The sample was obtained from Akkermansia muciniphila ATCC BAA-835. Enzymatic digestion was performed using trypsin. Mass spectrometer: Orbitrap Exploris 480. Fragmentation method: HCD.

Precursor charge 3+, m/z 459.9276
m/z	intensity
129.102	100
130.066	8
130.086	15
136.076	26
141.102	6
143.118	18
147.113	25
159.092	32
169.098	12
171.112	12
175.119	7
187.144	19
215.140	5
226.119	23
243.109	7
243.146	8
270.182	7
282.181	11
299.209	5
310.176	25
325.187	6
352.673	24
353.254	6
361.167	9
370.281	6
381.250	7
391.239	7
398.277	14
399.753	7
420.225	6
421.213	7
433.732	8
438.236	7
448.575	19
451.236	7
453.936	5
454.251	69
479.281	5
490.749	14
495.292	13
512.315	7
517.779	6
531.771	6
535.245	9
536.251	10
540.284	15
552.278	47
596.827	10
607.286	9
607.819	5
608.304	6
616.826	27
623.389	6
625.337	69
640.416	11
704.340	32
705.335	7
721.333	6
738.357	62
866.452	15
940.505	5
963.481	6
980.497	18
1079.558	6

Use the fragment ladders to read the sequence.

The precursor appears at m/z 459.9276 with charge 3+; its neutral mass is 1376.761 Da.

From a start of water plus a proton (19.018), the y ions read from the C-terminal end:
y1 147.113: +128.095 = K
y2 310.176: +163.063 = Y
y3 438.236: +128.060 = Q
y4 552.278: +114.042 = N
y5 738.357: +186.079 = W
y6 866.452: +128.095 = K
y7 980.497: +114.045 = N
y8 1079.558: +99.061 = V
The last y ion falls 298.21 short of MH+, which corresponds to residues left unassigned

b series read N-terminus first; origin at a proton (1.007):
b ion 299.209: +298.202 = residues left unassigned
b ion 398.277: +99.068 = V
b ion 512.315: +114.038 = N
b ion 640.416: +128.101 = K

Partial sequence: {298.202}VNKWNQYK.

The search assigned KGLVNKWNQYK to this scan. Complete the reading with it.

298.202: KGL, 298.200 by calculation
Total: 1376.756 Da calculated, 1376.761 Da from the precursor.

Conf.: firm, 99%
Fragment ions: 129.102 y1-18 | 130.086 y1-17 | 136.076 Imm-Y | 141.102 b3-18^2 | 143.118 internal-GL-28 | 147.113 y1 | 159.092 Imm-W | 169.098 b2-17 | 171.112 internal-GL | 243.109 internal-NQ | 243.146 internal-NK | 270.182 internal-GLV | 282.181 b3-17 | 299.209 b3 | 310.176 y2 | 361.167 y5-17^2 | 370.281 a4 | 381.250 b4-17 | 398.277 b4 | 420.225 y3-18 | 421.213 y3-17 | 433.732 y6^2 | 438.236 y3 | 454.251 precursor-17^3 | 490.749 y7^2 | 495.292 b5-17 | 512.315 b5 | 531.771 y8-17^2 | 535.245 y4-17 | 540.284 y8^2 | 552.278 y4 | 596.827 y9^2 | 607.819 b10-17^2 | 616.826 y10-17^2 | 623.389 b6-17 | 625.337 y10^2 | 640.416 b6 | 721.333 y5-17 | 738.357 y5 | 866.452 y6 | 980.497 y7 | 1079.558 y8